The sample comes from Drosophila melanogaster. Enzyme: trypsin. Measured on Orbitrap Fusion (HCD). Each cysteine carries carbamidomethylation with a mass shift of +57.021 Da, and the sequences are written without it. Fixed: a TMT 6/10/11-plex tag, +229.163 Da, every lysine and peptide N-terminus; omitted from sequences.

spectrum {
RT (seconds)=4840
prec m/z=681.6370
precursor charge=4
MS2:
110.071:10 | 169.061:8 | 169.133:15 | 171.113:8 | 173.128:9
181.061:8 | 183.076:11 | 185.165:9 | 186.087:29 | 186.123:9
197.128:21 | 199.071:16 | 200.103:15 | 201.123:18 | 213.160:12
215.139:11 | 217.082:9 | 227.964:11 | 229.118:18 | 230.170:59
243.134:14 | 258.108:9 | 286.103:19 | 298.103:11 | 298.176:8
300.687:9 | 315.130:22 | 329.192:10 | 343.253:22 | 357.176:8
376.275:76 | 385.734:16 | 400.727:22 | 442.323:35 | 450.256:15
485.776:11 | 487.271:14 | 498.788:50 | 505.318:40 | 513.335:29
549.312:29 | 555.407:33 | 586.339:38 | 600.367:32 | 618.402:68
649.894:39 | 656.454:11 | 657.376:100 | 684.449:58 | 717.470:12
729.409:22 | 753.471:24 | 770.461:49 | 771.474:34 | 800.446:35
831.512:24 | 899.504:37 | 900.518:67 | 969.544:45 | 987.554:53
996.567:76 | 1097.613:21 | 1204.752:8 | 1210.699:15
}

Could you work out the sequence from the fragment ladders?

The 4+ precursor at m/z 681.6370 corresponds to a neutral mass of 2722.519 Da.

The y series goes from the C-terminus, and its starting value is water plus a proton (19.018):
y1 376.275: +357.257 = K(+229.16)
y2 513.335: +137.060 = H
y3 600.367: +87.032 = S
y4 729.409: +129.042 = E
y5 800.446: +71.037 = A
y7 996.567: +196.121 = possibly P + V
y8 1097.613: +101.046 = T
y9 1210.699: +113.086 = L/I
Mass difference, last y ion to MH+: 1512.83 = a gap, left open

b ions read from the N-terminal end; the starting point is a proton (1.007):
b1 343.253: +342.246 = L/I with the terminal +229.16
b2 442.323: +99.070 = V
b3 555.407: +113.084 = L/I
b4 684.449: +129.042 = E
b5 771.474: +87.025 = S
b6 900.518: +129.044 = E
b7 987.554: +87.036 = S

Joining the ladders at b 987.554 and y 1210.699: 526.28 = a gap, left open

These singly charged ions give only part of the sequence: LVLESES<gap 526.28>LT<gap 196.121>AESHK. Leu and Ile weigh the same, so both are written L.

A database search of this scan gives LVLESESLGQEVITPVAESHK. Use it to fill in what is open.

526.28 Da is LGQEV, whose residues add up to 526.275.
196.121 Da is PV, whose residues add up to 196.121.
Its calculated mass is 2722.516 Da, and the precursor gives 2722.519.

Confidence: very strong, 99%
Annotated peaks: [(996.567, "y7"), (376.275, "y1"), (900.518, "b6"), (230.170, "whole tag"), (684.449, "b4"), (987.554, "b7"), (498.788, "y7(2+)"), (969.544, "b7-H2O"), (800.446, "y5"), (442.323, "b2"), (771.474, "b5"), (555.407, "b3"), (600.367, "y3"), (513.335, "y2"), (549.312, "y8(2+)"), (186.087, "int GQ"), (753.471, "b5-H2O"), (343.253, "b1"), (315.130, "int GQE"), (729.409, "y4"), (400.727, "y5(2+)"), (1097.613, "y8"), (197.128, "int PV"), (201.123, "int SL"), (229.118, "int EV"), (199.071, "int ES-H2O"), (169.133, "int PV-CO"), (1210.699, "y9"), (450.256, "y6(2+)"), (243.134, "int LE"), (213.160, "int VL"), (656.454, "a4"), (215.139, "int IT"), (110.071, "immonium H"), (185.165, "int VL-CO"), (217.082, "int ES"), (300.687, "y3(2+)"), (258.108, "int QE"), (173.128, "int SL-CO"), (357.176, "int QEV"), (171.113, "int LG"), (298.176, "int TPV")]